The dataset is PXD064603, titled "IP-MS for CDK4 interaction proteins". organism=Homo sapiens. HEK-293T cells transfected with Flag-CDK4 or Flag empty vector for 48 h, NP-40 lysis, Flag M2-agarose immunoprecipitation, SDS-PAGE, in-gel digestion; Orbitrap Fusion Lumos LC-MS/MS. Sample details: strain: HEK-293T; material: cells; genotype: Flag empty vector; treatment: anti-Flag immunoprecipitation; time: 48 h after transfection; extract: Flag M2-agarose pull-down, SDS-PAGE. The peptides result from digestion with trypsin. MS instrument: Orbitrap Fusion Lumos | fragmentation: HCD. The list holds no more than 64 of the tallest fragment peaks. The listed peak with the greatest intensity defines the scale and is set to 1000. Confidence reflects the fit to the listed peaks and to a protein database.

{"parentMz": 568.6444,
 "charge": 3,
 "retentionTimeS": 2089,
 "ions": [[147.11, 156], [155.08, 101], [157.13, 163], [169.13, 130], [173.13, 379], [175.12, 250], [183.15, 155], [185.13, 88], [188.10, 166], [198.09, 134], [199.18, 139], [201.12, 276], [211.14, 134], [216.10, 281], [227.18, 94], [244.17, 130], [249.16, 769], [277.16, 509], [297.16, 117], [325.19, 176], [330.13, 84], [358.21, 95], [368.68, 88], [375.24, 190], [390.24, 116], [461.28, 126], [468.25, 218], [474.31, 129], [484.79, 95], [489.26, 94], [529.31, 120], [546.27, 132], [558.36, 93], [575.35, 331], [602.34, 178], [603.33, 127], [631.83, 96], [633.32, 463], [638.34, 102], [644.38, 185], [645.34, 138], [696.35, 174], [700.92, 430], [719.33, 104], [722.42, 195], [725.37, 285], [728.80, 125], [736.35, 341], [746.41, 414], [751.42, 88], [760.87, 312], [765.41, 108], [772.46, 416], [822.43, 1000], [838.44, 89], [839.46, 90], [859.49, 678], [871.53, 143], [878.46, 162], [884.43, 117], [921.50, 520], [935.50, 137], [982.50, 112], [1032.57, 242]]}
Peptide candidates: {"KFTC(pam)QGPVDVNILAK": "30%", "anything else": "70%"}
Observed mass: 1702.911 Da
Labelled peaks: 147.11 is y1 | 201.12 is y2-NH3 | 368.68 is b6++ | 484.79 is y9++ | 558.36 is y5 | 719.33 is b6-NH3 | 736.35 is b6 | 772.46 is y7 | 871.53 is y8